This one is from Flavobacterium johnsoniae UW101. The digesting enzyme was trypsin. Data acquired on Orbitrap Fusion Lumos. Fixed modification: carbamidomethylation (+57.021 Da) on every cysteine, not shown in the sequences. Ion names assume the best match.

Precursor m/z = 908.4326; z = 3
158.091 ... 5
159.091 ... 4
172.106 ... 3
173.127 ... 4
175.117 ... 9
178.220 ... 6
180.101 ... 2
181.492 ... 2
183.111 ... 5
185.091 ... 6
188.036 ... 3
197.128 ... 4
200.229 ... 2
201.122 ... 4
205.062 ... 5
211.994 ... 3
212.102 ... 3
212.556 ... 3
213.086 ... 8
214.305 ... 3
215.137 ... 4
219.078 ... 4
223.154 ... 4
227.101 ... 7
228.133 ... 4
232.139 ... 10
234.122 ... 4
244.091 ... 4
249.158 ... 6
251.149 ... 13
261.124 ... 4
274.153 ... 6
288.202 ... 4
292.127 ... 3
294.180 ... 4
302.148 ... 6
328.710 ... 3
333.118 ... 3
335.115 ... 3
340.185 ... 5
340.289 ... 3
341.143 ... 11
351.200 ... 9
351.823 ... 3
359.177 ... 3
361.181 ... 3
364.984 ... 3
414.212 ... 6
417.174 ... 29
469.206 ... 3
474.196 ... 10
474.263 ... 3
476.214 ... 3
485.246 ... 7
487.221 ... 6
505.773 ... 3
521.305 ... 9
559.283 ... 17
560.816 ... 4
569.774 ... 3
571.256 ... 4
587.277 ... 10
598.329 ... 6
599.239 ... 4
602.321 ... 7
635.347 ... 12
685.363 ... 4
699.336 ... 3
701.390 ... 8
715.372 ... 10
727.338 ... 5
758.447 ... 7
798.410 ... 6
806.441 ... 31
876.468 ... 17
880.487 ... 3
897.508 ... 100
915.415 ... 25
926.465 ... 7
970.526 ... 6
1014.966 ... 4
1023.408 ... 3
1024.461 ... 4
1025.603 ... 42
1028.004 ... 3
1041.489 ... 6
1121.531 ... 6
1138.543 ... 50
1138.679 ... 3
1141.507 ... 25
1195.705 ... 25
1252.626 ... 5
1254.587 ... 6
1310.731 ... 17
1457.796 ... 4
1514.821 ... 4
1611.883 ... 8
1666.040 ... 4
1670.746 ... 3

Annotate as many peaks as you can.
a2 223.154
internal-GLG 228.133
b4-H2O++ 234.122
b2 251.149
y2 294.180
internal-PEL 340.185
internal-PDQ 341.143
y3 351.200
b3 414.212
b4 485.246
internal-PELM(ox) 487.221
y5 521.305
y10++ 569.774
b10++ 571.256
b5 598.329
y6 635.347
b6 685.363
y7 798.410
b8 915.415
y8 926.465
y9-NH3 1024.461
y9 1041.489
y10-NH3 1121.531
y10 1138.543
b10 1141.507
b11 1254.587

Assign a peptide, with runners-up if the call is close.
{"LHYALSDDPELM(ox)ALPDQYNGLGFK": 0.99}